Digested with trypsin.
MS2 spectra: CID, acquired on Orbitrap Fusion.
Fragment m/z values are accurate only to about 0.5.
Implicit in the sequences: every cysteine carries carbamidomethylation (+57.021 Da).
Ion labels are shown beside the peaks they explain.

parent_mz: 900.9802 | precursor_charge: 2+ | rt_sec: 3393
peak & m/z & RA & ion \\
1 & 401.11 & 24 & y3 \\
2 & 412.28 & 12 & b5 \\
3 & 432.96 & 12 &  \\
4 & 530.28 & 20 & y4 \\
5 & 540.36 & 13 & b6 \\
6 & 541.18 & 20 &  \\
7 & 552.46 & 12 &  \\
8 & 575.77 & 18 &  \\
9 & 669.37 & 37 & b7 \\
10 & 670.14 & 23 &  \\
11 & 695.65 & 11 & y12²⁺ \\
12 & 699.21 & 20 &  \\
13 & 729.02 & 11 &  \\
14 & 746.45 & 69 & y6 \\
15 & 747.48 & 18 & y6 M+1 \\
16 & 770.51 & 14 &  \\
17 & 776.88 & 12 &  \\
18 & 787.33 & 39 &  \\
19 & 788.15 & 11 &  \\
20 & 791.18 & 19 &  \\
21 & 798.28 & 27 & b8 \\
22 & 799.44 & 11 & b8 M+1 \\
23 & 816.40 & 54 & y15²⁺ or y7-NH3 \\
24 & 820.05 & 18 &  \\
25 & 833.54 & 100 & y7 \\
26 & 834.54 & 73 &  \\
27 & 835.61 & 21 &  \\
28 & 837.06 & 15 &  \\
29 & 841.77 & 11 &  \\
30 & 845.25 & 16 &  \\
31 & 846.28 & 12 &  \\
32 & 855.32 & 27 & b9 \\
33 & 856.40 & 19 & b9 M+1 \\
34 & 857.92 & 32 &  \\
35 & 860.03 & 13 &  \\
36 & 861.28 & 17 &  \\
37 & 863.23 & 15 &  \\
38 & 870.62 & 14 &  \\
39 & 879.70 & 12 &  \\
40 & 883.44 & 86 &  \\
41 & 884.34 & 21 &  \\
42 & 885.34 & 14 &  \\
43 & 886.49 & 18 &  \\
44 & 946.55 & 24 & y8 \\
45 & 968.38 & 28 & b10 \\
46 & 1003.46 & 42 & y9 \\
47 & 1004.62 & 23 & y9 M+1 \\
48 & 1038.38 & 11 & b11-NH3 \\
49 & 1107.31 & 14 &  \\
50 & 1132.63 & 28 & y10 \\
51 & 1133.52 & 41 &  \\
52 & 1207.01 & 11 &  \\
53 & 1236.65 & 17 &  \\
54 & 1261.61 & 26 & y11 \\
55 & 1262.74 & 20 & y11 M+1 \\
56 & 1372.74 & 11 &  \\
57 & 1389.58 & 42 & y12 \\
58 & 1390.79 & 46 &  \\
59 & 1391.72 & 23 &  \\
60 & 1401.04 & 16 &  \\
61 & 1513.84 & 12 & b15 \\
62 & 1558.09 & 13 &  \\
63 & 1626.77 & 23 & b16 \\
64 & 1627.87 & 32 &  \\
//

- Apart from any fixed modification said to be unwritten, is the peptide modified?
  The answer is no.

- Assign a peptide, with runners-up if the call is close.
  AVAAVQEEGLSSEELIR (0.99)